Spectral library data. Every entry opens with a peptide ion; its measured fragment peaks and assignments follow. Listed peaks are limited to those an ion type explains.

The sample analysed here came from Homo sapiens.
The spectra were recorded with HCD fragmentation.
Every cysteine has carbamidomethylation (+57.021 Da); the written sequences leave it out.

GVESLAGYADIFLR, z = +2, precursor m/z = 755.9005
120.082	335	Imm-F
129.103	457	a2
136.077	434	Imm-Y
157.098	285	b2
175.120	298	y1
183.114	68	int. SL-H2O
199.073	63	int. ES-H2O
201.124	62	int. SL
207.114	165	int. YA-CO
217.083	53	int. ES
235.109	154	int. YA
242.150	54	int. LAG
258.146	58	a3
286.140	51	b3
329.184	67	int. SLAG
373.176	55	b4
435.272	226	y3
548.359	601	y4
663.385	81	y5
734.421	321	y6
897.484	213	y7
954.509	989	y8
1025.544	999	y9
1138.625	65	y10
1225.652	73	y11
P(correct): 99%

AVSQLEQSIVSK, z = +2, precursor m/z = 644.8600
129.103	311	y1-H2O
130.087	46	y1-NH3
143.118	825	a2
147.113	269	y1
171.113	367	b2
216.098	779	int. SQ
234.146	824	y2
329.182	90	int. SQL
333.214	595	y3
368.191	91	b4-H2O
499.289	122	b5
533.332	257	y5
636.341	105	prec-NH3++
661.391	407	y6
790.435	999	y7
903.518	654	y8
1031.574	83	y9
1118.606	586	y10
P(correct): 99%